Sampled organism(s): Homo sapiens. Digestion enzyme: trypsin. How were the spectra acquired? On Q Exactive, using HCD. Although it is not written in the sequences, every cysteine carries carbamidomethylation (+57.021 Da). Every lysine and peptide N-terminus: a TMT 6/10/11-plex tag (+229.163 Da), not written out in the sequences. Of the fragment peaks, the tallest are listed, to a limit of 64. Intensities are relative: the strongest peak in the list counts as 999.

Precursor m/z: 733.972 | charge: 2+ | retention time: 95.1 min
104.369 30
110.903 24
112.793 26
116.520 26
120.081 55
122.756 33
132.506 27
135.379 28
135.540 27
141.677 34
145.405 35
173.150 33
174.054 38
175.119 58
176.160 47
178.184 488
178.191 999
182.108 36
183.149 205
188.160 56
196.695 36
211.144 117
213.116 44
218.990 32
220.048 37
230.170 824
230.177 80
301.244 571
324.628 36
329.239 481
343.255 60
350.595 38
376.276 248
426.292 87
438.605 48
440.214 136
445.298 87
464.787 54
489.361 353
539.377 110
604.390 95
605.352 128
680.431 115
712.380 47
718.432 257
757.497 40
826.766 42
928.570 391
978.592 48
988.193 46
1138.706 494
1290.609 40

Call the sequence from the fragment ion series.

In neutral form, the 2+ precursor at m/z 733.972 has a mass of 1465.929 Da.

y series read C-terminus first; origin at water plus a proton (19.018):
y1 376.276: +357.258 = K(+229.16)
y2 489.361: +113.085 = L/I
y3 604.390: +115.029 = D
y4 718.432: +114.042 = N
y6 928.570: +210.138 = a gap that could be L/I + P
y8 1138.706: +210.136 = a gap that could be L/I + P
From the last y ion up to MH+: 328.23 = V with the terminal +229.16

Reading from the N-terminal end, the b series starts at a proton (1.007):
b1 329.239: +328.232 = V with the terminal +229.16
b2 426.292: +97.053 = P
b3 539.377: +113.085 = L/I
b? 978.592: +439.215 = a gap, not read here
Step from the final b ion to the whole peptide (MH+ - H2O): 470.33 = a gap that could be K(+229.16) + L/I

Partial sequence: VPL[gap 210.138]NDLK. Any L could be I.

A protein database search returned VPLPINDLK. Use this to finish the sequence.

210.138 Da is PI, whose residues add up to 210.137.
The peptide's calculated mass is 1465.927 Da.

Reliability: 99%
Annotation:
183.149,int(PL-CO)
211.144,int(PL)
230.170,intact tag
301.244,a(1)
329.239,b(1)
376.276,y(1)
426.292,b(2)
440.214,int(PIND)
464.787,y(6)^2+
489.361,y(2)
539.377,b(3)
604.390,y(3)
718.432,y(4)
928.570,y(6)
978.592,b(7)
1138.706,y(8)